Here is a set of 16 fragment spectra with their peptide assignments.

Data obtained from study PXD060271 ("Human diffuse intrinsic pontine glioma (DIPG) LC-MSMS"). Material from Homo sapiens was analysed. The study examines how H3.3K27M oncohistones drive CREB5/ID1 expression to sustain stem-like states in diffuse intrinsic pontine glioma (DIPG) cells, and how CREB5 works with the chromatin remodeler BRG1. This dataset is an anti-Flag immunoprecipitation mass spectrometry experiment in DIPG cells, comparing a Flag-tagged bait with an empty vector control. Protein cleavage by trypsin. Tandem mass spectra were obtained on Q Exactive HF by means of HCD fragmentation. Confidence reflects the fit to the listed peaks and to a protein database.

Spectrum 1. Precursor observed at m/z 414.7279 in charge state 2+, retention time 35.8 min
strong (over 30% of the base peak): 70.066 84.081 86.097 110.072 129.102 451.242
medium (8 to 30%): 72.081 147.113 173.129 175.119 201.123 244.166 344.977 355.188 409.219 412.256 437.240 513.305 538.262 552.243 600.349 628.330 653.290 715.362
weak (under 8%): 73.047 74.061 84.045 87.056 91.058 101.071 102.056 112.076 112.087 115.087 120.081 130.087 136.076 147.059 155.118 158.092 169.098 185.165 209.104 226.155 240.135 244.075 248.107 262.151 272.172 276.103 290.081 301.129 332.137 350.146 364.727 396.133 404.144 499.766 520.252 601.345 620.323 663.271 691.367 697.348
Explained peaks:
147.113 → y1
244.166 → y2
412.256 → y4
513.305 → y5
628.330 → y6
715.362 → y7
201.123 → b2
129.102 → y1-H2O
130.087 → y1-NH3
226.155 → y2-H2O
697.348 → y7-H2O
173.129 → a2
70.066 → immonium P
74.061 → immonium T
84.081 → immonium K-NH3
86.097 → immonium L/I
First choice: LSDTPAPK (confidence 99%)
Modified residues: none | Monoisotopic mass: 827.4389 Da | Cleavages seen: 6 of 7

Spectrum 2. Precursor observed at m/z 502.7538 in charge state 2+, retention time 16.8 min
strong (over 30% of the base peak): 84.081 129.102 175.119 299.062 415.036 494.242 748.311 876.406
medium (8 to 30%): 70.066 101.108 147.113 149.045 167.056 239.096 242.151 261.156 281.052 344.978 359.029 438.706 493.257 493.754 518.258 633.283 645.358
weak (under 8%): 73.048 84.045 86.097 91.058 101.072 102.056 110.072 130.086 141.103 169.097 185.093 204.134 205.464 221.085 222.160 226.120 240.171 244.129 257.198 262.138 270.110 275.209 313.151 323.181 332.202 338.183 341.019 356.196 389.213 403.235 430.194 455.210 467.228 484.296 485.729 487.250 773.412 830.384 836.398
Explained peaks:
175.119 → y1
389.213 → y3
518.258 → y4
633.283 → y5
748.311 → y6
876.406 → y7
438.706 → y7++
257.198 → b2
487.250 → b4
244.129 → b4++
830.384 → b7
430.194 → y7-NH3++
240.171 → b2-NH3
101.108 → a1
493.754 → precursor-H2O++
494.242 → precursor-NH3++
84.045 → immonium E-H2O
84.081 → immonium K-NH3
102.056 → immonium E
First choice: KKDDEVDR (confidence 99%)
Modified residues: none | Monoisotopic mass: 1003.4934 Da | Cleavages seen: 6 of 7

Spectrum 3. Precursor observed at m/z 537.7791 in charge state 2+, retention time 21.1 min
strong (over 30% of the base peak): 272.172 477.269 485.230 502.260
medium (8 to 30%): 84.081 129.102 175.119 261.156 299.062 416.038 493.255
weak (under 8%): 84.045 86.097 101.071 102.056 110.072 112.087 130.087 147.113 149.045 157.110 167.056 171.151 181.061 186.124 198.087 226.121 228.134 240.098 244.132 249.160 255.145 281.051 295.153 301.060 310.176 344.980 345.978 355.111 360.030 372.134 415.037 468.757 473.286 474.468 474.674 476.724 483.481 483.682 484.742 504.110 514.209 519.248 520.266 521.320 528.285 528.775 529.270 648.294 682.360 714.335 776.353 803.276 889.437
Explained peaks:
175.119 → y1
519.248 → y4
648.294 → y5
776.353 → y6
889.437 → y7
186.124 → b2
157.110 → y1-H2O
528.775 → precursor-H2O++
529.270 → precursor-NH3++
84.045 → immonium E-H2O
84.081 → immonium K-NH3
86.097 → immonium L/I
101.071 → immonium Q
102.056 → immonium E
112.087 → immonium R-NH3
First choice: GKLQETQDR (confidence 90%)
Modified residues: none | Monoisotopic mass: 1073.5465 Da | Cleavages seen: 5 of 8

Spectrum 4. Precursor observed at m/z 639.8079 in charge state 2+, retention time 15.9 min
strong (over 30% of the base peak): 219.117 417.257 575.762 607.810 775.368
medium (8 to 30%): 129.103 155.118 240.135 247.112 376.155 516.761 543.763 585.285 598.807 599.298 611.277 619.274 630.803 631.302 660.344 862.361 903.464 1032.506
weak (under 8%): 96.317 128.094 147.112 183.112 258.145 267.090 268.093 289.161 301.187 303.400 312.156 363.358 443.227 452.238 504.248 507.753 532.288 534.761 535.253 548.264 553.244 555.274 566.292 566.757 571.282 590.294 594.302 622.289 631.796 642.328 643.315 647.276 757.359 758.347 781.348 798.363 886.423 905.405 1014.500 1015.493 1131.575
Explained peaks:
147.112 → y1
417.257 → y4
532.288 → y5
660.344 → y6
775.368 → y7
903.464 → y8
452.238 → y8++
1032.506 → y9
516.761 → y9++
1131.575 → y10
566.292 → y10++
247.112 → b2
376.155 → b3
504.248 → b4
619.274 → b5
862.361 → b7
566.757 → b10++
129.103 → y1-H2O
642.328 → y6-H2O
643.315 → y6-NH3
757.359 → y7-H2O
758.347 → y7-NH3
443.227 → y8-H2O++
1014.500 → y9-H2O
1015.493 → y9-NH3
507.753 → y9-H2O++
183.112 → b2-CH4SO
312.156 → b3-CH4SO
555.274 → b5-CH4SO
798.363 → b7-CH4SO
219.117 → a2
607.810 → precursor-CH4SO++
630.803 → precursor-H2O++
631.302 → precursor-NH3++
240.135 → internal-EK-H2O
258.145 → internal-EK
First choice: M(+15.99)VEKDQDGGRK (confidence 99%)
Modified residues: oxidation on M1 | Monoisotopic mass: 1277.6034 Da | Cleavages seen: 8 of 10

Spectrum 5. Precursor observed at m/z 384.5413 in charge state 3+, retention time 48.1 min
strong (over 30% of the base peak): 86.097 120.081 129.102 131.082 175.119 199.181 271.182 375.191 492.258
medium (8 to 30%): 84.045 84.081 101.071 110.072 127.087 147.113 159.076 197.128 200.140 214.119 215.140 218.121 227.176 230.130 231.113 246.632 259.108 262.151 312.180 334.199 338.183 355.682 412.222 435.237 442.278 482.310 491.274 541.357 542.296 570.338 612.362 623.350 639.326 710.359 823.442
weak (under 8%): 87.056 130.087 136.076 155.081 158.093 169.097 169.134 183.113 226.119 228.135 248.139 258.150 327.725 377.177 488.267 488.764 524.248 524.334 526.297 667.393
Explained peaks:
147.113 → y1
526.297 → y4
623.350 → y5
312.180 → y5++
159.076 → b2
129.102 → y1-H2O
130.087 → y1-NH3
488.267 → y8-H2O++
488.764 → y8-NH3++
131.082 → a2
84.045 → immonium E-H2O
84.081 → immonium K-NH3
86.097 → immonium L/I
101.071 → immonium Q
110.072 → immonium H
First choice: SAQELPHIEK (confidence 90%)
Modified residues: none | Monoisotopic mass: 1150.5982 Da | Cleavages seen: 4 of 9

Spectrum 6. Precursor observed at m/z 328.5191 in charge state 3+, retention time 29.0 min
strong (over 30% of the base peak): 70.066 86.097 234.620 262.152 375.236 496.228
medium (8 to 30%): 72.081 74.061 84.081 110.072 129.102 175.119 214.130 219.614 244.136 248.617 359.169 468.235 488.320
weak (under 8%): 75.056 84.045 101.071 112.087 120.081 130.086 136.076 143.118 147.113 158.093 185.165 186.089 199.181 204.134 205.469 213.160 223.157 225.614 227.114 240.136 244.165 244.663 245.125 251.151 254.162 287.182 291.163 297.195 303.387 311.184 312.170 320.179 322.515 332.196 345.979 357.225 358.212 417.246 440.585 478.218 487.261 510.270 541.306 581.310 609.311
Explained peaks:
175.119 → y1
262.152 → y2
375.236 → y3
488.320 → y4
244.663 → y4++
359.169 → b3
496.228 → b4
248.617 → b4++
609.311 → b5
158.093 → y1-NH3
245.125 → y2-NH3
357.225 → y3-H2O
358.212 → y3-NH3
227.114 → b2-NH3
478.218 → b4-H2O
468.235 → a4
322.515 → precursor-H2O+++
223.157 → internal-HL-CO
251.151 → internal-HL
86.097 → immonium L/I
110.072 → immonium H
112.087 → immonium R-NH3
First choice: SRDHLISR (confidence 99%)
Modified residues: none | Monoisotopic mass: 982.5308 Da | Cleavages seen: 5 of 7

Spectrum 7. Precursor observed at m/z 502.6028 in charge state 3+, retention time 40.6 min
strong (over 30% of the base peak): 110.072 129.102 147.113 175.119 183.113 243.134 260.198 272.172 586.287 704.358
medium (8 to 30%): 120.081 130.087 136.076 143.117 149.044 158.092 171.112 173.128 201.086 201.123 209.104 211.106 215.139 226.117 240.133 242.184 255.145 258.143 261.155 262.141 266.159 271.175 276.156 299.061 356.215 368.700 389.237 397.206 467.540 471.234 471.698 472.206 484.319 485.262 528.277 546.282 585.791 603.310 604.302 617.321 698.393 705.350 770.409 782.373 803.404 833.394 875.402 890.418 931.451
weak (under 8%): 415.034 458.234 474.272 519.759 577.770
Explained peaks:
147.113 → y1
397.206 → y3
770.409 → y6
209.104 → b2
471.234 → b4
368.700 → b6++
129.102 → y1-H2O
130.087 → y1-NH3
546.282 → b9-H2O++
110.072 → immonium H
136.076 → immonium Y
First choice: HAYVHKPYLYSK (confidence 90%)
Modified residues: none | Monoisotopic mass: 1504.7827 Da | Cleavages seen: 5 of 11

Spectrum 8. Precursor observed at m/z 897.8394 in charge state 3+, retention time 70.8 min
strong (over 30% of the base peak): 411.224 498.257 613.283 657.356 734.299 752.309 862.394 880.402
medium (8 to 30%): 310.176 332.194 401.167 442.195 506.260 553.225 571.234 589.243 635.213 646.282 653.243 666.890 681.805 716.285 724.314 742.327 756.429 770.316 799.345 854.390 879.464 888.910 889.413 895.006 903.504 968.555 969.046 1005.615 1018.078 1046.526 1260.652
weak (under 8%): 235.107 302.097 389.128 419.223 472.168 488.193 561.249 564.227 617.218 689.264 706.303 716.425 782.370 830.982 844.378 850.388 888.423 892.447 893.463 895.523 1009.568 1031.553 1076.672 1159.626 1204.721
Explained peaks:
657.356 → y6
756.429 → y7
903.504 → y8
1031.553 → y9
1159.626 → y10
1260.652 → y11
893.463 → y16++
1005.615 → b9
1076.672 → b10
1204.721 → b11
666.890 → b12++
716.425 → b13++
830.982 → b15++
895.006 → b16++
968.555 → b17++
1018.078 → b18++
1009.568 → b18-NH3++
First choice: KPRPVSQLVAQQVTQQFVPPTQSK (confidence 90%)
Modified residues: none | Monoisotopic mass: 2690.4868 Da | Cleavages seen: 11 of 23

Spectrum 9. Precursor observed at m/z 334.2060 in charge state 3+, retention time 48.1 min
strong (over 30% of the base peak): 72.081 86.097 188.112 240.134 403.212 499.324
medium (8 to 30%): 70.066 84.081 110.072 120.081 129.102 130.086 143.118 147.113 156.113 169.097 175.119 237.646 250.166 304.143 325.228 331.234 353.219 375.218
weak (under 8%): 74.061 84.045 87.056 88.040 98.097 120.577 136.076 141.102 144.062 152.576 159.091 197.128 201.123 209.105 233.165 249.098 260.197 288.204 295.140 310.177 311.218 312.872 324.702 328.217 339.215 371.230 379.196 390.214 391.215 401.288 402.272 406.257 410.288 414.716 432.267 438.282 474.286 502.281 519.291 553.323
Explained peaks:
147.113 → y1
74.061 → y1++
260.197 → y2
331.234 → y3
402.272 → y4
499.324 → y5
250.166 → y5++
304.143 → b2
152.576 → b2++
403.212 → b3
502.281 → b4
129.102 → y1-H2O
130.086 → y1-NH3
144.062 → b2-NH3++
339.215 → b3-CH4SO
438.282 → b4-CH4SO
375.218 → a3
474.286 → a4
312.872 → precursor-CH4SO+++
141.102 → internal-PA-CO
169.097 → internal-PA
197.128 → internal-VP
240.134 → internal-PAA
353.219 → internal-PAAL
70.066 → immonium P
72.081 → immonium V
84.081 → immonium K-NH3
86.097 → immonium L/I
First choice: RM(+15.99)VVPAALK (confidence 99%)
Modified residues: oxidation on M2 | Monoisotopic mass: 999.5899 Da | Cleavages seen: 7 of 8

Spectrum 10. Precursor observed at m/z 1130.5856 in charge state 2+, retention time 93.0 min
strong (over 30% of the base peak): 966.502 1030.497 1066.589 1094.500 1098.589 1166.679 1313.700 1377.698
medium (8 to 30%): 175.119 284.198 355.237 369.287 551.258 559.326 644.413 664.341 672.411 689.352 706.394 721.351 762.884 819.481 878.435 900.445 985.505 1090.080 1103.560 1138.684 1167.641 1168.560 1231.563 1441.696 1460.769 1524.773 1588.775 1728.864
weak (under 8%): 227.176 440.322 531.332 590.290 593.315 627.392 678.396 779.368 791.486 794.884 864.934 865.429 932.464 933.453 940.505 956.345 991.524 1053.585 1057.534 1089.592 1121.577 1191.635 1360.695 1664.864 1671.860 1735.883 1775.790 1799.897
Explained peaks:
175.119 → y1
590.290 → y5
1094.500 → y9
1231.563 → y10
1441.696 → y12
721.351 → y12++
1588.775 → y13
794.884 → y13++
227.176 → b2
284.198 → b3
672.411 → b7
819.481 → b8
1166.679 → b11
933.453 → y8-CH4SO
1030.497 → y9-CH4SO
1377.698 → y12-CH4SO
689.352 → y12-CH4SO++
1524.773 → y13-CH4SO
762.884 → y13-CH4SO++
1728.864 → y15-CH4SO
1799.897 → y16-CH4SO
644.413 → a7
791.486 → a8
1138.684 → a11
1098.589 → precursor-CH4SO++
1121.577 → precursor-H2O++
355.237 → internal-LGLA
First choice: LLGLAGFFPLHPM(+15.99)M(+15.99)ITNAER (confidence 90%)
Modified residues: oxidation on M13 and oxidation on M14 | Monoisotopic mass: 2259.1544 Da | Cleavages seen: 8 of 19

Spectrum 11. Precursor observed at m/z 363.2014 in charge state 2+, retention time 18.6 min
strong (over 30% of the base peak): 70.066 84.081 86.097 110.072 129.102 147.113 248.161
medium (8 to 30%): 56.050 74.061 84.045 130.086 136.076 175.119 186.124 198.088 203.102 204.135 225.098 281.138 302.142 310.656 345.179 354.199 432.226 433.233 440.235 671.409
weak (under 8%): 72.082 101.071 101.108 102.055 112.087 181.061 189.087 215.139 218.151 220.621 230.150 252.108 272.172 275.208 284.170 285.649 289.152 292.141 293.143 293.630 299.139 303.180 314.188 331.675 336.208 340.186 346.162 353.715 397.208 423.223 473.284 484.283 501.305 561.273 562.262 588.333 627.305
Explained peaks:
147.113 → y1
218.151 → y2
501.305 → y5
588.333 → y6
225.098 → b2
129.102 → y1-H2O
130.086 → y1-NH3
484.283 → y5-NH3
561.273 → b6-H2O
281.138 → b6-H2O++
354.199 → precursor-H2O++
70.066 → immonium P
72.082 → immonium V
84.081 → immonium K-NH3
101.108 → immonium K
110.072 → immonium H
First choice: HSPSVAK (confidence 95%)
Modified residues: none | Monoisotopic mass: 724.3868 Da | Cleavages seen: 4 of 6

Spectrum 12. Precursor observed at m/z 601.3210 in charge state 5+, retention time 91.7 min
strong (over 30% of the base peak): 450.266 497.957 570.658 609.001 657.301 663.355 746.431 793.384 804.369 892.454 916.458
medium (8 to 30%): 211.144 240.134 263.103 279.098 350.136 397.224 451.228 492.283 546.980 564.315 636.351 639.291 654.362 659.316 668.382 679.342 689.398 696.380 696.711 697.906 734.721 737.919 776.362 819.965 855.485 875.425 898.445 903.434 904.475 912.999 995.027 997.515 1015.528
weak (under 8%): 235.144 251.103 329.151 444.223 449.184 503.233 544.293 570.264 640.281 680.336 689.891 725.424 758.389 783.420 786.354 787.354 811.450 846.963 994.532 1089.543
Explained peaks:
450.266 → y7++
697.906 → y11++
746.431 → y12++
497.957 → y12+++
819.965 → y13++
546.980 → y13+++
855.485 → y14++
570.658 → y14+++
912.999 → y15++
609.001 → y15+++
994.532 → y16++
663.355 → y16+++
696.380 → y17+++
734.721 → y18+++
654.362 → b5
916.458 → b7
1015.528 → b8
689.398 → y11-NH3++
737.919 → y12-NH3++
811.450 → y13-NH3++
240.134 → b2-H2O
636.351 → b5-H2O
783.420 → b6-H2O
898.445 → b7-H2O
997.515 → b8-H2O
211.144 → internal-PL
251.103 → internal-YD-CO
263.103 → internal-FD
279.098 → internal-YD
350.136 → internal-YDA
397.224 → internal-PLW
449.184 → internal-WFD
544.293 → internal-PLWF
659.316 → internal-PLWFD
758.389 → internal-PLWFDV
696.711 → y17+++ isotope
995.027 → y16++ isotope
First choice: EKPLWFDVYDAFPPLREPVFQRPR (confidence 90%)
Modified residues: none | Monoisotopic mass: 3001.5603 Da | Cleavages seen: 10 of 23

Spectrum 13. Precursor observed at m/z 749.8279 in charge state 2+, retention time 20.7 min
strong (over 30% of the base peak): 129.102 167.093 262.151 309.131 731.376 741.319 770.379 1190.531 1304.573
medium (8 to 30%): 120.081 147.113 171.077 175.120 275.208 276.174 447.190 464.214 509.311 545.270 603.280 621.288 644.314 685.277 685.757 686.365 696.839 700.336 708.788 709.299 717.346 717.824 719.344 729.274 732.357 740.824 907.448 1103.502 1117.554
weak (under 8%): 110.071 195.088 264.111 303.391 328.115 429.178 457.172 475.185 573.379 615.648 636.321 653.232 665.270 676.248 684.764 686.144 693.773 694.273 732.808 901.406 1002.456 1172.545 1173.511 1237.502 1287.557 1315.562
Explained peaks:
175.120 → y1
262.151 → y2
545.270 → y5
770.379 → y7
907.448 → y8
729.274 → b6
1237.502 → b11
665.270 → b6-CH4SO
717.824 → precursor-CH4SO++
740.824 → precursor-H2O++
741.319 → precursor-NH3++
110.071 → immonium H
First choice: M(+15.99)DNSQHPQPADSR (confidence 90%)
Modified residues: oxidation on M1 | Monoisotopic mass: 1497.6267 Da | Cleavages seen: 5 of 12

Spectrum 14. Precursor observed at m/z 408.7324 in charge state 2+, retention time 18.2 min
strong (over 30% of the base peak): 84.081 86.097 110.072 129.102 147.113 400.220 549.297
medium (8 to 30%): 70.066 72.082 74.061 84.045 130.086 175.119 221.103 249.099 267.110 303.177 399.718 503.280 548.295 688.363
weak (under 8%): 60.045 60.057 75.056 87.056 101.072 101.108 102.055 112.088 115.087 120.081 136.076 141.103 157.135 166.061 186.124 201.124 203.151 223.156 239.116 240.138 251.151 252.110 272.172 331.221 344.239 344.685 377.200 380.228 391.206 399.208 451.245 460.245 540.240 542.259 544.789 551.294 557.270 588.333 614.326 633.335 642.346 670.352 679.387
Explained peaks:
147.113 → y1
503.280 → y4
688.363 → y6
344.685 → y6++
186.124 → b2
557.270 → b5
670.352 → b6
129.102 → y1-H2O
130.086 → y1-NH3
540.240 → b5-NH3
101.108 → a1
400.220 → precursor-NH3++
84.045 → immonium E-H2O
84.081 → immonium K-NH3
86.097 → immonium L/I
87.056 → immonium N
101.072 → immonium Q
102.055 → immonium E
First choice: KGQENLK (confidence 95%)
Modified residues: none | Monoisotopic mass: 815.4501 Da | Cleavages seen: 5 of 6

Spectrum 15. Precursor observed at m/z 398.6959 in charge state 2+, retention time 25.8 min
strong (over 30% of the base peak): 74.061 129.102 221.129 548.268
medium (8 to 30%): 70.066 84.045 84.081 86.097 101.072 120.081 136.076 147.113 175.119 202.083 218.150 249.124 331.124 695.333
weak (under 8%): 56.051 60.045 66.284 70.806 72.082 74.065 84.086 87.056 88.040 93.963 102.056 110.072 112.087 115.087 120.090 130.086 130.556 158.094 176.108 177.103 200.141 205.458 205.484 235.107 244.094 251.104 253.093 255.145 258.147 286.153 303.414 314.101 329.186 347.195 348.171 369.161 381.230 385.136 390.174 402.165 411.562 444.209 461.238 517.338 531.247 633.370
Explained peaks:
147.113 → y1
218.150 → y2
347.195 → y3
461.238 → y4
548.268 → y5
695.333 → y6
348.171 → y6++
249.124 → b2
129.102 → y1-H2O
130.086 → y1-NH3
200.141 → y2-H2O
329.186 → y3-H2O
444.209 → y4-NH3
531.247 → y5-NH3
74.061 → a1
221.129 → a2
202.083 → internal-SN
235.107 → internal-FS
244.094 → internal-NE
331.124 → internal-SNE
402.165 → internal-SNEA
60.045 → immonium S
84.045 → immonium E-H2O
84.081 → immonium K-NH3
87.056 → immonium N
102.056 → immonium E
120.081 → immonium F
First choice: TFSNEAK (confidence 99%)
Modified residues: none | Monoisotopic mass: 795.3763 Da | Cleavages seen: 6 of 6

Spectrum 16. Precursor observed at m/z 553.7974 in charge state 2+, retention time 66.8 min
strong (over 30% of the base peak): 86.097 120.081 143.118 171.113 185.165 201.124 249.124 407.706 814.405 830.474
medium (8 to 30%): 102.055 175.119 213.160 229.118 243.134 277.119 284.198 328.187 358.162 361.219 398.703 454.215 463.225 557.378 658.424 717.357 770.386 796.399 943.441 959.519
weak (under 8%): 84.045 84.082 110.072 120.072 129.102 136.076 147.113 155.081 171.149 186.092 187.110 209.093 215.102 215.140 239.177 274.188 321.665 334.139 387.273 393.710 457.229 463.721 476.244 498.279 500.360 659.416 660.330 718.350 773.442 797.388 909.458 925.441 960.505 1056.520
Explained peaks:
175.119 → y1
274.188 → y2
387.273 → y3
500.360 → y4
557.378 → y5
658.424 → y6
773.442 → y7
830.474 → y8
959.519 → y9
277.119 → b2
334.139 → b3
249.124 → a2
284.198 → internal-GLI
84.045 → immonium E-H2O
86.097 → immonium L/I
102.055 → immonium E
120.081 → immonium F
First choice: FEGDTGLIVR (confidence 99%)
Modified residues: none | Monoisotopic mass: 1105.5768 Da | Cleavages seen: 9 of 9